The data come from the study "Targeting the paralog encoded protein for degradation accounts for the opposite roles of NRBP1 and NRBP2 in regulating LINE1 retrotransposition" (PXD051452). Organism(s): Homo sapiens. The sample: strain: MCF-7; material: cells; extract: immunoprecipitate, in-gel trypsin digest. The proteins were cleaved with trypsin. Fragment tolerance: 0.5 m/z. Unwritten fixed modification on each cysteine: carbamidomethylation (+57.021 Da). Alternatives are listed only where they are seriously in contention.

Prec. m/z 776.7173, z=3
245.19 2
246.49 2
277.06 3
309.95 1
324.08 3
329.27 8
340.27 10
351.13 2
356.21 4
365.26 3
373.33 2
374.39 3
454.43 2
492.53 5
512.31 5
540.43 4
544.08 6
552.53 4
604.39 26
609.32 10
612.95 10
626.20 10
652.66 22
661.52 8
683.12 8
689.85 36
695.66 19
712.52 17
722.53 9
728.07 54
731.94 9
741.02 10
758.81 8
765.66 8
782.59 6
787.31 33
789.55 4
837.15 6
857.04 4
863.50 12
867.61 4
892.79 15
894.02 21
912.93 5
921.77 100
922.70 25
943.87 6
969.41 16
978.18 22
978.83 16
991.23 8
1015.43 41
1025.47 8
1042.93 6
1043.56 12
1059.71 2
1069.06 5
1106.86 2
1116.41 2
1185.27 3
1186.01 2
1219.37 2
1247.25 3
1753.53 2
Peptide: FPELGPDGHQRLDYVPSSASR (0.99)
Modifications: none
Monoisotopic mass: 2327.1295 Da
Mass error: +0.3 ppm
Explained intensity: 54%
Bond coverage: 10 of 20
Protein match: Protein FAM83H (FAM83H, Q6ZRV2)
Protein's organism: Homo sapiens
Order not fixed by the main ion series: P6-D7, H9-Q10, R11-D13, Y14-V15, P16-R21
Peak assignments:
* 245.19 = b_2
* 356.21 = b_3-H2O
* 374.39 = b_3
* 544.08 = b_5
* 604.39 = y_6
* 626.20 = y_11^2
* 652.66 = y_18^3
* 689.85 = y_12^2 or b_19^3
* 695.66 = y_19^3
* 728.07 = y_20^3
* 731.94 = b_13^2
* 758.81 = y_13^2
* 787.31 = y_14^2
* 892.79 = y_16^2
* 921.77 = y_17^2
* 969.41 = y_18-H2O^2 or y_18-NH3^2
* 978.18 = y_18^2
* 1042.93 = y_19^2